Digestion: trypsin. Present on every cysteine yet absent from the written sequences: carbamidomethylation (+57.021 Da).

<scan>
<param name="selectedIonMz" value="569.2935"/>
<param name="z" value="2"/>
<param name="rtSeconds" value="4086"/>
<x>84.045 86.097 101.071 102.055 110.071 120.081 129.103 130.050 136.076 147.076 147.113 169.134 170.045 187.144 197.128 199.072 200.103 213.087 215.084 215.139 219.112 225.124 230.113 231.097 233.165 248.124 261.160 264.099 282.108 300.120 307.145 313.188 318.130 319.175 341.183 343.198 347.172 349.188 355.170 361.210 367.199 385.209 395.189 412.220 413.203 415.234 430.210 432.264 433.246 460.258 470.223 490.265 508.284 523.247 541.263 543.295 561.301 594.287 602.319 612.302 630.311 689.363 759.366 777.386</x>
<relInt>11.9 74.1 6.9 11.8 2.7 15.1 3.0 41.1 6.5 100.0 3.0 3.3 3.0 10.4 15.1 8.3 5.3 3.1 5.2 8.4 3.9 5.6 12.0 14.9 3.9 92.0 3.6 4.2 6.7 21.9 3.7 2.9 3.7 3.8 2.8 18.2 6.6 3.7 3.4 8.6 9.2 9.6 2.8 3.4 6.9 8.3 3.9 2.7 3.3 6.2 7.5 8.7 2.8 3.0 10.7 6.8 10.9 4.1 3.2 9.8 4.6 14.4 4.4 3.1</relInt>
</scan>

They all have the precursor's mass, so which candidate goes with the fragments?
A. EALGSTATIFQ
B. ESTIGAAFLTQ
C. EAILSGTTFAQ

B (ESTIGAAFLTQ).

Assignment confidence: 99%
Annotation: 84.045 (imm(E-H2O)) | 86.097 (imm(L/I)) | 101.071 (imm(Q)) | 102.055 (a1) | 120.081 (imm(F)) | 130.050 (y1-NH3) | 147.076 (y1) | 187.144 (int TI-CO) | 197.128 (int TI-H2O) | 199.072 (b2-H2O) | 200.103 (int GAA) | 215.139 (int TI) | 219.112 (int AF) | 230.113 (y2-H2O) | 231.097 (y2-NH3) | 233.165 (int FL-CO) | 248.124 (y2) | 261.160 (int FL) | 300.120 (b3-H2O) | 313.188 (int IGAA) | 318.130 (b3) | 343.198 (y3-H2O) | 347.172 (int GAAF) | 361.210 (y3) | 413.203 (b4-H2O) | 433.246 (int AFLT) | 470.223 (b5-H2O) | 490.265 (y4-H2O) | 508.284 (y4) | 541.263 (b6-H2O) | 561.301 (y5-H2O) | 602.319 (a7) | 612.302 (b7-H2O) | 630.311 (b7) | 689.363 (y7-H2O) | 759.366 (b8-H2O) | 777.386 (b8)